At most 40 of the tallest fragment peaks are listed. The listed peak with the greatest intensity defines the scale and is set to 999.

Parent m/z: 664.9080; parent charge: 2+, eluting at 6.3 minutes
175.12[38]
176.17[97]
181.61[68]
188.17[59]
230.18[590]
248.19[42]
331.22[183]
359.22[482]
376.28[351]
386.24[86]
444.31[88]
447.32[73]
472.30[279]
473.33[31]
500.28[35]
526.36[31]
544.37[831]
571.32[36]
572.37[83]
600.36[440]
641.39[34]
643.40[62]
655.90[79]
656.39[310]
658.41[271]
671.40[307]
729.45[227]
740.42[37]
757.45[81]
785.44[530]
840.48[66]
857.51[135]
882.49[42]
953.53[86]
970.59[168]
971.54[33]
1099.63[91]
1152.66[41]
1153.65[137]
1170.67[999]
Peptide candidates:
* [+229.1629]-ELQANPAK[+229.1629] - 99%
PTMs: a TMT 6/10/11-plex tag on the N-terminus and a TMT 6/10/11-plex tag on K8; Intensity explained: 68%; Bond coverage: 7 of 7; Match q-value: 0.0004; From protein: Transketolase 2 (tktB, P33570); Location: 346-353; Species: Escherichia coli; Peptide ends: one end was not made by the enzyme
Marked peaks: 376.28 = y1 | 447.32 = y2 | 544.37 = y3 | 658.41 = y4 | 729.45 = y5 | 857.51 = y6 | 970.59 = y7 | 359.22 = b1 | 472.30 = b2 | 600.36 = b3 | 671.40 = b4 | 785.44 = b5 | 882.49 = b6 | 953.53 = b7 | 526.36 = y3-H2O | 641.39 = y4-NH3 | 840.48 = y6-NH3 | 331.22 = a1 | 444.31 = a2 | 572.37 = a3 | 643.40 = a4 | 757.45 = a5 | 655.90 = precursor-H2O(2+) | 656.39 = precursor-NH3(2+)

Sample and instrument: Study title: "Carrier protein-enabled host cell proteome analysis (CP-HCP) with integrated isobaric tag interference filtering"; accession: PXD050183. The sample was taken from Escherichia coli. The sample: strain: DH5-alpha; material: cell lysate digest; medium: LB broth. The protease here was trypsin. The instrument was Orbitrap Fusion, and the fragmentation method was HCD.